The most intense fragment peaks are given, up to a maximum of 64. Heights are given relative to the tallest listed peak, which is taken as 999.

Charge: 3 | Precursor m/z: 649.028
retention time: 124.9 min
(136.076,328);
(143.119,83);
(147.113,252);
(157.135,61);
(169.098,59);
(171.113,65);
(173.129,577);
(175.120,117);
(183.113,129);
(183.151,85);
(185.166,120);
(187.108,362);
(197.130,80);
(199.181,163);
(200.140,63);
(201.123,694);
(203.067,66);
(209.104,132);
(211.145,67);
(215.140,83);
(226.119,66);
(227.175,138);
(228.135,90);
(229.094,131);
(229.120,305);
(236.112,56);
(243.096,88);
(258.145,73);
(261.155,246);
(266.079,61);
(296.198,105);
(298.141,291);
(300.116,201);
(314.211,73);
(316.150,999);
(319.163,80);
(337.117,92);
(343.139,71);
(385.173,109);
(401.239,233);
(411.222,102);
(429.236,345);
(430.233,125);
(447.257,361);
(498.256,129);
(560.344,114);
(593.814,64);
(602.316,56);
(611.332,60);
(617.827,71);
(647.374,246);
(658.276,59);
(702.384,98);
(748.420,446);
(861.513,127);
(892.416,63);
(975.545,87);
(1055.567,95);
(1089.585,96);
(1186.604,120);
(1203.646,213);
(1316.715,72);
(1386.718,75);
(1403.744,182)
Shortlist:
1. ISDLISINNNLTSIK(+58.01)NK, moderate
Neutral mass: 1944.062 Da
Identified fragments: 147.113 is y_1 | 173.129 is a_2 | 183.113 is b_2-H2O | 197.130 is int. LT-H2O | 199.181 is int. LI-CO | 200.140 is int. IN-CO | 201.123 is b_2 | 203.067 is int. SD | 215.140 is int. LT | 227.175 is int. LI | 228.135 is int. IN | 229.094 is int. NN | 229.120 is int. DL | 261.155 is y_2 | 298.141 is b_3-H2O | 316.150 is b_3 | 343.139 is int. NNN | 401.239 is a_4 | 411.222 is b_4-H2O | 429.236 is b_4 | 430.233 is y_3-NH3 | 447.257 is y_3 | 560.344 is y_4 | 593.814 is y_10-NH3++ | 602.316 is y_10++ | 611.332 is b_6-H2O | 647.374 is y_5 | 702.384 is y_12++ | 748.420 is y_6 | 861.513 is y_7 | 975.545 is y_8 | 1089.585 is y_9 | 1186.604 is y_10-NH3 | 1203.646 is y_10 | 1316.715 is y_11 | 1386.718 is y_12-NH3 | 1403.744 is y_12

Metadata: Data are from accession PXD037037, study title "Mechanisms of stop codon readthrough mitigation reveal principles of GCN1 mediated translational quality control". The study covers Caenorhabditis elegans and Homo sapiens. Peptides were produced with trypsin as the protease. Mass spectrometer: Q Exactive HF. Fragmentation method: HCD.